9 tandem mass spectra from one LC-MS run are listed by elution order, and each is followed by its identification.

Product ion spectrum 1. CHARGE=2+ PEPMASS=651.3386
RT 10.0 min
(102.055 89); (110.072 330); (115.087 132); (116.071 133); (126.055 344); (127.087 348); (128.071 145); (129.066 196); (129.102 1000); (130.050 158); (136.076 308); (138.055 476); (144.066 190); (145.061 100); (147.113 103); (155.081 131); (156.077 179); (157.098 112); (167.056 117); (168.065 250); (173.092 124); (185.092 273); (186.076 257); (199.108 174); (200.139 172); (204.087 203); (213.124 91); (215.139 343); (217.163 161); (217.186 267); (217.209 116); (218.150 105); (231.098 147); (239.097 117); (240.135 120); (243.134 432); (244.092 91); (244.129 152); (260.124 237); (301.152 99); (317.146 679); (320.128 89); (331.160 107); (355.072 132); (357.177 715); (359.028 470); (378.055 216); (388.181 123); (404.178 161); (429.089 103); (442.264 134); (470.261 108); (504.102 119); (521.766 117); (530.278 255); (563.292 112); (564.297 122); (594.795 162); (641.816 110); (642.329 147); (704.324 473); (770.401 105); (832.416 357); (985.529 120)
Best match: LENLKGDKSPSGG, secure, 99%
Modifications: none | Intensity explained: 34% | Cleavages seen: 8 of 12 | Source protein: Uncharacterized protein (HERILL_LOCUS12102, A0A7R8UZX6) | Species: Hermetia illucens
Fragment matches: y4 at 317.146, y5 at 404.178, y8 at 704.324, y9 at 832.416, y11++ at 530.278, y12++ at 594.795, b2 at 243.134, b3 at 357.177, b4 at 470.261, b7 at 770.401, b9 at 985.529, y11-NH3++ at 521.766, a2 at 215.139, a4 at 442.264, p-H2O++ at 642.329, int(KGD) at 301.152, int(DKS) at 331.160, int(GDKS) at 388.181, imm(E) at 102.055

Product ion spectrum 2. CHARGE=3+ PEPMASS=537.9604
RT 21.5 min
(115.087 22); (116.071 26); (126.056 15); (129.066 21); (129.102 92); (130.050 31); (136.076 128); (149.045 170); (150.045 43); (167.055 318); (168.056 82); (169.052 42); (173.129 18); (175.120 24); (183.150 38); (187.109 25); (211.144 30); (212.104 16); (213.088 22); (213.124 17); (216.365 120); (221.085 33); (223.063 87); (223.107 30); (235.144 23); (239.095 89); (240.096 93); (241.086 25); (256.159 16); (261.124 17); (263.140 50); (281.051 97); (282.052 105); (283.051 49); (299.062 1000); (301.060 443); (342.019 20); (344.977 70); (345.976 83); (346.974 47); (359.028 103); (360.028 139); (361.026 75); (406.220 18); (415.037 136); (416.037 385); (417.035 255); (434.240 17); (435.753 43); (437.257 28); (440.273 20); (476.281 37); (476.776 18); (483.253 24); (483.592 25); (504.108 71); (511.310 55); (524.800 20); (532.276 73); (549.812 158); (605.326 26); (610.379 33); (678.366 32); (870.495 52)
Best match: YSYKSIPYVAHKR, probable, 90%
Modifications: none | Intensity explained: 7% | Cleavages seen: 5 of 12 | Source protein: Uncharacterized protein (HERILL_LOCUS12711, A0A7R8YYK9) | Species: Hermetia illucens
Fragment matches: y1 at 175.120, y3 at 440.273, y4 at 511.310, y4++ at 256.159, y5 at 610.379, y7 at 870.495, y7++ at 435.753, a2 at 223.107, imm(Y) at 136.076

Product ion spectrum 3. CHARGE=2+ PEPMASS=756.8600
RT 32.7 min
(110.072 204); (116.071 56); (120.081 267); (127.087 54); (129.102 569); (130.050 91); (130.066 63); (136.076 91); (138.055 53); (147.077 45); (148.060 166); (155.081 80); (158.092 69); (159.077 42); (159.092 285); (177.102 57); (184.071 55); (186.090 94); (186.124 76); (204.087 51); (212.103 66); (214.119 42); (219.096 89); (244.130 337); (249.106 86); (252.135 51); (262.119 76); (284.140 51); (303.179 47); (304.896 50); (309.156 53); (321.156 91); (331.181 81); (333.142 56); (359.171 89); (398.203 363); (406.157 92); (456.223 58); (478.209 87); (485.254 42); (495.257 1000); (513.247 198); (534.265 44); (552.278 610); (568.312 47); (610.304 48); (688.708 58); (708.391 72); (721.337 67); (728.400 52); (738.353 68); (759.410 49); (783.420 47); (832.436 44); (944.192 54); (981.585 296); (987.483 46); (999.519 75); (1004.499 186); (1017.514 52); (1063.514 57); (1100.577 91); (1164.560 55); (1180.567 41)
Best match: GSGFTNTM(+15.99)RIVNAE, probable, 90%
Modifications: oxidation on M8 | Intensity explained: 12% | Cleavages seen: 5 of 13 | Source protein: Pyruvate kinase (HERILL_LOCUS7811, A0A7R8UQ63) | Species: Hermetia illucens
Fragment matches: y1 at 148.060, y2 at 219.096, y3 at 333.142, y9 at 1063.514, y10 at 1164.560, b11 at 1180.567, y1-H2O at 130.050, y9-CH4SO at 999.519, b3-H2O at 184.071, imm(F) at 120.081

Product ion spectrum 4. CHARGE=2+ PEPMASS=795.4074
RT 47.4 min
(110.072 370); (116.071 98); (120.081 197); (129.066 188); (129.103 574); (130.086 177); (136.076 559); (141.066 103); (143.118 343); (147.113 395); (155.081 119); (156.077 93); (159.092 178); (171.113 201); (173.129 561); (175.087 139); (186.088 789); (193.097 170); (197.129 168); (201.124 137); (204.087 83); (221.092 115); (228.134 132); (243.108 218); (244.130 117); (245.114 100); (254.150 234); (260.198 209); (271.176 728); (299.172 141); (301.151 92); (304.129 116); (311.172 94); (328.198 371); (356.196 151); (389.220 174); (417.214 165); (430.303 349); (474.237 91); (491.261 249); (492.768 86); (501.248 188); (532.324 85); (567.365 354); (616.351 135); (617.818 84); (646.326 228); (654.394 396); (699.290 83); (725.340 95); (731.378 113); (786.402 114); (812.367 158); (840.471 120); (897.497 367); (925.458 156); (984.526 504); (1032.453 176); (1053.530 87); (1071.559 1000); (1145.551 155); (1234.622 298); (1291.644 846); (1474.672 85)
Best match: GAGLGYSSGWSHGLIK, secure, 99%
Modifications: none | Intensity explained: 70% | Cleavages seen: 13 of 15 | Source protein: Uncharacterized protein (HERILL_LOCUS8684, A0A7R8URU7) | Species: Hermetia illucens
Fragment matches: y1 at 147.113, y2 at 260.198, y4 at 430.303, y5 at 567.365, y6 at 654.394, y7 at 840.471, y8 at 897.497, y9 at 984.526, y9++ at 492.768, y10 at 1071.559, y11 at 1234.622, y11++ at 617.818, y12 at 1291.644, y12++ at 646.326, y14++ at 731.378, b2 at 129.066, b3 at 186.088, b4 at 299.172, b5 at 356.196, y1-H2O at 129.103, y1-NH3 at 130.086, b6-H2O at 501.248, a4 at 271.176, a5 at 328.198, p-H2O++ at 786.402, int(GL-CO) at 143.118, int(GL) at 171.113, int(GY-CO) at 193.097, int(GY) at 221.092, int(GLG) at 228.134, imm(H) at 110.072, imm(Y) at 136.076, imm(W) at 159.092

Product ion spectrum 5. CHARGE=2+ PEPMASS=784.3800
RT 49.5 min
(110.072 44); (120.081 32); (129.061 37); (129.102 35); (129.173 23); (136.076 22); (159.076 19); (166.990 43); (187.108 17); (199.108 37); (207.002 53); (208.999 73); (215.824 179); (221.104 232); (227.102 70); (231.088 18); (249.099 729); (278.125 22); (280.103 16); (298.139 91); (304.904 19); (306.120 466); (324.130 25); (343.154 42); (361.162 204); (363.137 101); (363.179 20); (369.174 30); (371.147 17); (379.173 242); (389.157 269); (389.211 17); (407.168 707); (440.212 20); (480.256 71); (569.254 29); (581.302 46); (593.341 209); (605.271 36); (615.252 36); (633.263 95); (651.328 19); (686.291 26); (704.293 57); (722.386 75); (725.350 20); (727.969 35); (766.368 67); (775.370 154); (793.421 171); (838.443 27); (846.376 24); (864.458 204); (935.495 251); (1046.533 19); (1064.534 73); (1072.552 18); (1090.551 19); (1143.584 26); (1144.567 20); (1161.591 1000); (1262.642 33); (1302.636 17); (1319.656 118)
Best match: (-17.03)-QHGTPEAAAEIRSFA, secure, 99%
Modifications: cyclisation to pyroglutamate on the N-terminus | Intensity explained: 84% | Cleavages seen: 10 of 14
Fragment matches: y4 at 480.256, y5 at 593.341, y6 at 722.386, y7 at 793.421, y8 at 864.458, y9 at 935.495, y10 at 1064.534, y11 at 1161.591, y11++ at 581.302, y12 at 1262.642, y13 at 1319.656, b2 at 249.099, b3 at 306.120, b4 at 407.168, b6 at 633.263, b7 at 704.293, b9 at 846.376, y10-H2O at 1046.533, y11-H2O at 1143.584, y11-NH3 at 1144.567, y13-NH3 at 1302.636, y13-H2O++ at 651.328, b2-H2O at 231.088, b4-H2O at 389.157, b6-H2O at 615.252, b7-H2O at 686.291, a2 at 221.104, a3 at 278.125, a4 at 379.173, a6 at 605.271, p-H2O++ at 775.370, int(GT) at 159.076, int(TP) at 199.108, int(PE) at 227.102, int(PEA) at 298.139, int(PEAA) at 369.174, int(PEAAA) at 440.212, int(PEAAAE) at 569.254, imm(H) at 110.072, imm(F) at 120.081

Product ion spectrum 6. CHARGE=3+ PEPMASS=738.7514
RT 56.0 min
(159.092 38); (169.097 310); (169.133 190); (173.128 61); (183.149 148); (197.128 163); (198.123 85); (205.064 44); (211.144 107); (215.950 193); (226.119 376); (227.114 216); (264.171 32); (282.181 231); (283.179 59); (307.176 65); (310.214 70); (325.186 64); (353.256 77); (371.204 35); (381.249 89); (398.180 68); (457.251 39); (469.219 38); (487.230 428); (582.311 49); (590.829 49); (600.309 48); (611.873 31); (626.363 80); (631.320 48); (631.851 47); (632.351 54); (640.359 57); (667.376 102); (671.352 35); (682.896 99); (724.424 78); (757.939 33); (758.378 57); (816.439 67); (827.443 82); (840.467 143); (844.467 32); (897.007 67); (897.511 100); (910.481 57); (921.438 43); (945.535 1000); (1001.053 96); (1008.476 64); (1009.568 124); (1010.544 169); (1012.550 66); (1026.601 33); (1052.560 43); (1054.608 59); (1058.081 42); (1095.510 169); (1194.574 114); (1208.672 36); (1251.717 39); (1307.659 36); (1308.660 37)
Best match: VPQPITVDRPVPVAVNRPYP, probable, 90%
Modifications: none | Intensity explained: 35% | Cleavages seen: 9 of 19 | Source protein: Uncharacterized protein (HERILL_LOCUS8358, A0A7R8URQ8) | Species: Hermetia illucens
Fragment matches: y7 at 816.439, y9 at 1012.550, y11 at 1208.672, y12++ at 682.896, y15++ at 840.467, y16++ at 897.007, y17++ at 945.535, y18++ at 1009.568, y19++ at 1058.081, b2 at 197.128, b3 at 325.186, y18-NH3++ at 1001.053, b3-H2O at 307.176, a2 at 169.133, int(VDR) at 371.204, y16++ M+1 at 897.511

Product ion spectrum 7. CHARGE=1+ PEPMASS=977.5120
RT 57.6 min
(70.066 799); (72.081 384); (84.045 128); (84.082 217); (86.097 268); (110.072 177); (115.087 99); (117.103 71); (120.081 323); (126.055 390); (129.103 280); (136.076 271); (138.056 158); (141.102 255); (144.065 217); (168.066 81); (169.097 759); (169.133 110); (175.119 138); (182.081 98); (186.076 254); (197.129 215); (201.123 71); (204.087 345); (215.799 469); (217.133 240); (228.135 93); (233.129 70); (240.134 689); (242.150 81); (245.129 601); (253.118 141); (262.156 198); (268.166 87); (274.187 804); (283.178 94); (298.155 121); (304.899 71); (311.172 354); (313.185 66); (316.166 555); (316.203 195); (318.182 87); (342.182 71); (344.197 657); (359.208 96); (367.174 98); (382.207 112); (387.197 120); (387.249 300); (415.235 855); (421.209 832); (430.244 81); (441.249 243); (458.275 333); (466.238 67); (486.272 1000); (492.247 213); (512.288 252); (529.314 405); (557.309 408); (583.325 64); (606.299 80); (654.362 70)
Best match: PVAFAAPAYA, secure, 99%
Modifications: none | Intensity explained: 43% | Cleavages seen: 7 of 9 | Source protein: Cuticle protein 16.5 (HERILL_LOCUS4715, A0A7R8UIR4) | Species: Hermetia illucens
Fragment matches: y2 at 253.118, y4 at 421.209, y5 at 492.247, b2 at 197.129, b3 at 268.166, b4 at 415.235, b5 at 486.272, b6 at 557.309, b7 at 654.362, a2 at 169.133, a5 at 458.275, a6 at 529.314, int(AAP) at 240.134, int(AAPA) at 311.172, int(VAF) at 318.182, imm(P) at 70.066, imm(V) at 72.081, imm(F) at 120.081, imm(Y) at 136.076

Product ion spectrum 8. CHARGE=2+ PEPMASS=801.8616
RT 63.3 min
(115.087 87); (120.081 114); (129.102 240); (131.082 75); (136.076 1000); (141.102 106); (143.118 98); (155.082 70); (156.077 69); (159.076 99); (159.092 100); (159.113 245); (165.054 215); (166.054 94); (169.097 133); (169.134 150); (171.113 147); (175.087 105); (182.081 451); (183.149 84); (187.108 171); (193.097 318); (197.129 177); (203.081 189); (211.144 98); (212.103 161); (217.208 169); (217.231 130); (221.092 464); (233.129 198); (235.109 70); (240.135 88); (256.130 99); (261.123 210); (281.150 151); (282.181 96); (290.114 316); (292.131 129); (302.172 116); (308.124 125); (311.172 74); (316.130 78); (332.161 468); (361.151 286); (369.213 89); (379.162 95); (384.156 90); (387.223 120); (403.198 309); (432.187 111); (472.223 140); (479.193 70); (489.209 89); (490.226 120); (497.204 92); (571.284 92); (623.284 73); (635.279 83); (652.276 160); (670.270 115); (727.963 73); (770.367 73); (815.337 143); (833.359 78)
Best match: GYSAYGAYPYAASVY, secure, 99%
Modifications: none | Intensity explained: 47% | Cleavages seen: 6 of 14 | Source protein: Uncharacterized protein (HERILL_LOCUS4050, A0A7R8UHV2) | Species: Hermetia illucens
Fragment matches: y1 at 182.081, y2 at 281.150, y7 at 770.367, b2 at 221.092, b3 at 308.124, b4 at 379.162, b2-H2O at 203.081, b3-H2O at 290.114, b4-H2O at 361.151, b7-H2O at 652.276, b8-H2O at 815.337, a2 at 193.097, int(AYG) at 292.131, int(AYP) at 332.161, int(PYAA) at 403.198, int(PYAAS) at 490.226, imm(Y) at 136.076

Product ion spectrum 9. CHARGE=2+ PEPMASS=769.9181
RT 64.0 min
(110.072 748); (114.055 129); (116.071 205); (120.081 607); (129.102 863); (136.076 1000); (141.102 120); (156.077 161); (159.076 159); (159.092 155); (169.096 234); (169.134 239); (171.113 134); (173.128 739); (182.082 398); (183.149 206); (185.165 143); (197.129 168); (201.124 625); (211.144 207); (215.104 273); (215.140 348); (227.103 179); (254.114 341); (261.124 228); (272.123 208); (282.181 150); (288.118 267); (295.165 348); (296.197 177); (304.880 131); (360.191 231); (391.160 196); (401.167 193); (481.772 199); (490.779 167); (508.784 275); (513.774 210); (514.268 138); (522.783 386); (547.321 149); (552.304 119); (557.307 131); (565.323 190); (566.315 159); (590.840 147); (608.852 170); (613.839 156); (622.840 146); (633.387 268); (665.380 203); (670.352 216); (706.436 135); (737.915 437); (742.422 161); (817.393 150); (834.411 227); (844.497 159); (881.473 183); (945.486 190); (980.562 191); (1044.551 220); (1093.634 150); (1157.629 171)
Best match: (+42.01)-ATGEIRM(+15.99)KVLSLY, secure, 99%
Modifications: acetylation on the N-terminus and oxidation on M7 | Intensity explained: 35% | Cleavages seen: 11 of 12 | Source protein: Complex 1 LYR protein domain-containing protein (HERILL_LOCUS899, A0A7R8YML2) | Species: Hermetia illucens
Fragment matches: y1 at 182.082, y2 at 295.165, b1 at 114.055, b2 at 215.104, b3 at 272.123, b4 at 401.167, b6 at 670.352, b7 at 817.393, b8 at 945.486, b9 at 1044.551, b9++ at 522.783, b10 at 1157.629, b11++ at 622.840, b3-H2O at 254.114, b9-H2O++ at 513.774, b9-NH3++ at 514.268, b10-CH4SO at 1093.634, b11-H2O++ at 613.839, p-CH4SO++ at 737.915, int(TGE) at 288.118, imm(Y) at 136.076

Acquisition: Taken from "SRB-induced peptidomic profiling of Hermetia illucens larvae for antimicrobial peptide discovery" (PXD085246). The sample was obtained from Hermetia illucens. The study looks for antimicrobial peptides that black soldier fly larvae make when challenged with the sulfate-reducing bacterium Desulfovibrio vulgaris. Fifth-instar larvae injected with D. vulgaris were compared with untreated control larvae by peptidomics, and upregulated peptides were screened as antimicrobial candidates. The sample: material: whole larvae; time: fifth-instar larvae, 24 h after challenge; treatment: untreated control; extract: 8 M urea lysate, ultrafiltration filtrate (peptides). Digestion protocol: none (no protease). The spectra come from Q Exactive HF-X, and fragmentation was by HCD.